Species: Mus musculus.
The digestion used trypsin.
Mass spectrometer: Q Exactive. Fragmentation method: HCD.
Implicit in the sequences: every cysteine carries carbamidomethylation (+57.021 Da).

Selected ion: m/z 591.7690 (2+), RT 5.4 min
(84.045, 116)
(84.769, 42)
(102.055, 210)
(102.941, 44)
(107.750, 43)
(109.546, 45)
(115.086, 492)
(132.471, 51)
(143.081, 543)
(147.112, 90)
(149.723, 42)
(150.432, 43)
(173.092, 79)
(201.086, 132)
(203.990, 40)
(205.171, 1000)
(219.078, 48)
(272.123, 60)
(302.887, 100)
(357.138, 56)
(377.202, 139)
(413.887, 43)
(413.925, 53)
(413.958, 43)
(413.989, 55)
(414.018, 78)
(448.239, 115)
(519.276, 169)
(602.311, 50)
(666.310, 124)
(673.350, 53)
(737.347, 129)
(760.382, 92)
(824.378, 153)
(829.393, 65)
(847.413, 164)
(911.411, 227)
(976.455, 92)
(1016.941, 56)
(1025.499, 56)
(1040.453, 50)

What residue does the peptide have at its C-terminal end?
K = lysine.

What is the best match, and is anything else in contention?
AAESSAM[Oxidation]AATEK (prob. 99%)

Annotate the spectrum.
147.112 [y1]; 377.202 [y3]; 448.239 [y4]; 519.276 [y5]; 666.310 [y6]; 737.347 [y7]; 824.378 [y8]; 911.411 [y9]; 1040.453 [y10]; 143.081 [b2]; 272.123 [b3]; 602.311 [y6-CH4SO]; 673.350 [y7-CH4SO]; 760.382 [y8-CH4SO]; 847.413 [y9-CH4SO]; 976.455 [y10-CH4SO]; 115.086 [a2]; 173.092 [AT internal]; 201.086 [AE internal]; 219.078 [AM[Oxidation] internal]; 84.045 [immonium E-H2O]; 102.055 [immonium E]